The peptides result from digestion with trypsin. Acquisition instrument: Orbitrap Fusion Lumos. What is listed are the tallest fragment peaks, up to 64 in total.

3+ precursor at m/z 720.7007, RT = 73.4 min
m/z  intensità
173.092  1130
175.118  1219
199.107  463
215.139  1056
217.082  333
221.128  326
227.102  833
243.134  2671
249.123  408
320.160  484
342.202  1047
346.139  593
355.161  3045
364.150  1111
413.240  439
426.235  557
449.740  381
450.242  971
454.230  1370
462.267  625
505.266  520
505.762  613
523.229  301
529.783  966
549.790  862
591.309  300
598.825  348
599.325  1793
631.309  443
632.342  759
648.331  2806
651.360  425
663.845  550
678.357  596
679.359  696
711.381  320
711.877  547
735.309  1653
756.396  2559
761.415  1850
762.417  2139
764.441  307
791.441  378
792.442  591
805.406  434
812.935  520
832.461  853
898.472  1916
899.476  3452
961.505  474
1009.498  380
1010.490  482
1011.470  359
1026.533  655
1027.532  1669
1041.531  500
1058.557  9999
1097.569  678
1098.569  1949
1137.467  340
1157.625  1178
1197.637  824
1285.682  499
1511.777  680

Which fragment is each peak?
175.118: y1 +R; 632.342: y5; 832.461: y7 +SI; 961.505: y8 +E; 1058.557: y9 +P; 529.783: y9(2+); 1157.625: y10 +V; 1285.682: y11 +Q; 1511.777: y13 +PE; 756.396: y13(2+); 812.935: y14(2+) +L; 173.092: b2 +TA; 320.160: b3 +F; 1041.531: y9-NH3; 631.309: b6-H2O; 346.139: FTD-H2O internal; 355.161: PEQ internal; 364.150: FTD internal; 454.230: PEQV internal

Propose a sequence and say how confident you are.
#1 TAFTDLPEQVPESISNQKR - almost certain

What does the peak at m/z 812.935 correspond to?
mz=812.935; ion=y14(2+); description=the last 14 residues (LPEQVPESISNQKR), charge 2+

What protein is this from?
Beta-1-syntrophin (SNTB1, Q13884), residues 93 to 111.